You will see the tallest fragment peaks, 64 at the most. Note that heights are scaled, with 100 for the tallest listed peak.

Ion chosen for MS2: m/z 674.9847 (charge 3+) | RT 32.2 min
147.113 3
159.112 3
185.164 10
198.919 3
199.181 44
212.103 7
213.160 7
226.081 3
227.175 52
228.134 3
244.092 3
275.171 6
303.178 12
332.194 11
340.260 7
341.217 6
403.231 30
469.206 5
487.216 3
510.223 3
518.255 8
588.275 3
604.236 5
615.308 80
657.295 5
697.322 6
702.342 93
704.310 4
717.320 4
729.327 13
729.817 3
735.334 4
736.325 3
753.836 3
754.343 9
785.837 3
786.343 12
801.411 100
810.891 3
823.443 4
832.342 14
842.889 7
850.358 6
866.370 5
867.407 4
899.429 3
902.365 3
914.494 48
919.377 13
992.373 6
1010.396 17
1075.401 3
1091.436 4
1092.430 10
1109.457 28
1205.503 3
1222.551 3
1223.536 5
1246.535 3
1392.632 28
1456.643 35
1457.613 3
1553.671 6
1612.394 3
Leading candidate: ENYKAEDC[Carbamidomethyl]VIVSPDAGGAK
Confidence: 99%
Modified residues: carbamidomethylation on C8
Elemental formula: C85H135N23O32S
Error: -2.0 ppm
Share of listed intensity explained: 61%
Protein's organism: Sordaria macrospora
Precursor neutral mass: 2021.932 Da
Order taken from the database: E1-N2, Y3-E6, G17-A18
Peak labels: y9 at 801.411, y8 at 702.342, y7 at 615.308, y10 at 914.494, y5 at 403.231, b9 at 1109.457, b8 at 1010.396, b7-H2O at 832.342, y4 at 332.194, internal VI-CO at 185.164, b9-NH3 at 1092.430, y6 at 518.255, internal VI at 213.160, b7 at 850.358, b8-H2O at 992.373, y3 at 275.171, internal PDAGGA at 469.206, b16-NH3(2+) at 866.370, b6-H2O at 717.320, b6 at 735.334, b9-H2O at 1091.436, b10 at 1222.551, y1 at 147.113, b2-H2O at 226.081, b2 at 244.092, b10-NH3 at 1205.503, b5-H2O at 588.275

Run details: The sample under study is from Sordaria macrospora. Sample conditions: strain: R19027 (wild type); genotype: wild type; genome: PRJNA391581; material: mycelium; time: 7 days; medium: BMM liquid medium; method: trypsin digestion, pH 8. The protease used was trypsin.